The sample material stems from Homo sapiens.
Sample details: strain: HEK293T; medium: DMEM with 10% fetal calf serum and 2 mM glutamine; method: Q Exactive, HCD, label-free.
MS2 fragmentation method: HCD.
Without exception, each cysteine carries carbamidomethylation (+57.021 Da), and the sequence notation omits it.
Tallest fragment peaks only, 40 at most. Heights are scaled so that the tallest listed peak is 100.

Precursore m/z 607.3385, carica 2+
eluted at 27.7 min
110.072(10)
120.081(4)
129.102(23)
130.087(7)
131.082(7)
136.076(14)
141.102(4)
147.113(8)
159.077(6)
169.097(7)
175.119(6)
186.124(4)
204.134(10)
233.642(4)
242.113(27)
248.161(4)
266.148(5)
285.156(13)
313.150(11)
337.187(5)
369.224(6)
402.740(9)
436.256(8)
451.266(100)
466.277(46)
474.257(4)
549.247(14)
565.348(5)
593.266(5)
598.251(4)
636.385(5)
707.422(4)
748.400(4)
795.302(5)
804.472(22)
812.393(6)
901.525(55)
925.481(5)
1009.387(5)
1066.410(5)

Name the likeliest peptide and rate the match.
{"SGPAPPAAVPPPR": 0.99}

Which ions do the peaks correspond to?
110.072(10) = unassigned
120.081(4) = unassigned
129.102(23) = unassigned
130.087(7) = unassigned
131.082(7) = unassigned
136.076(14) = unassigned
141.102(4) = internal PA-CO
147.113(8) = unassigned
159.077(6) = unassigned
169.097(7) = internal PA
175.119(6) = y(1)
186.124(4) = unassigned
204.134(10) = unassigned
233.642(4) = unassigned
242.113(27) = b(3)
248.161(4) = unassigned
266.148(5) = internal PAP
285.156(13) = a(4)
313.150(11) = b(4)
337.187(5) = internal APPA
369.224(6) = y(3)
402.740(9) = y(8)²⁺
436.256(8) = internal PPAAV
451.266(100) = y(9)²⁺
466.277(46) = y(4)
474.257(4) = unassigned
549.247(14) = unassigned
565.348(5) = y(5)
593.266(5) = unassigned
598.251(4) = unassigned
636.385(5) = y(6)
707.422(4) = y(7)
748.400(4) = b(9)
795.302(5) = unassigned
804.472(22) = y(8)
812.393(6) = unassigned
901.525(55) = y(9)
925.481(5) = unassigned
1009.387(5) = unassigned
1066.410(5) = unassigned

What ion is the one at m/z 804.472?
That's y(8) at m/z 804.472, in other words the last 8 residues (PAAVPPPR), charge 1+.